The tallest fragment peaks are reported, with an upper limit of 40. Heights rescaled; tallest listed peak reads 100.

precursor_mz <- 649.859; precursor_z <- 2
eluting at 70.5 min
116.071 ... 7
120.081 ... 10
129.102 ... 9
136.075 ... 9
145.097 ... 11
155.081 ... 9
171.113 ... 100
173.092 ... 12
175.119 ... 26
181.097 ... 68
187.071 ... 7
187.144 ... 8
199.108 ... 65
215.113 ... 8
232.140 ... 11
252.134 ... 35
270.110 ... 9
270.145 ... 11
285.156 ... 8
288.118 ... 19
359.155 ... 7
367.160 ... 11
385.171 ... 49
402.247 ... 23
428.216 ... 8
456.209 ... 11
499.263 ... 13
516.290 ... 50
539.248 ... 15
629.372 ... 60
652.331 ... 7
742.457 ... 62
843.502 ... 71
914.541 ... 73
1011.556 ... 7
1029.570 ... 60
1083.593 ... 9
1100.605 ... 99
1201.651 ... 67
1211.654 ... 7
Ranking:
1. PTADATLINGLGR: 99%
Matched intensity: 95%; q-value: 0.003; Observed mass: 1297.703 Da; Specificity: one end was not made by the enzyme; Order not shown by the fragments: G10-L11
Peak assignments:
int. TA-CO 145.097
int. TA-H2O 155.081
a2 171.113
int. TA 173.092
y1 175.119
b2-H2O 181.097
int. AD 187.071
b2 199.108
y2-NH3 215.113
y2 232.140
b3-H2O 252.134
int. TAD-H2O 270.110
b3 270.145
int. ING 285.156
int. TAD 288.118
int. TADA 359.155
b4-H2O 367.160
b4 385.171
y4 402.247
a5 428.216
b5 456.209
y5-NH3 499.263
y5 516.290
b6-H2O 539.248
y6 629.372
b7-H2O 652.331
y7 742.457
y8 843.502
y9 914.541
y10-H2O 1011.556
y10 1029.570
y11 1100.605
y12 1201.651

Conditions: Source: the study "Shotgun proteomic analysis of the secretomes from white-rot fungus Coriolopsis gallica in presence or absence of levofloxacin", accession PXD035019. Organism: Coriolopsis gallica. The study tests whether the white-rot fungus Coriolopsis gallica degrades the fluoroquinolone antibiotic levofloxacin and which secreted enzymes may be involved. Secretomes of liquid cultures grown with or without levofloxacin (biological triplicates) were compared by shotgun proteomics. Sample conditions: strain: CLBE55 (BRFM 3473); material: culture supernatant (secretome); medium: M7 medium with 300 µM CuSO4. The proteins were cleaved with trypsin. Spectra were acquired on Q Exactive HF.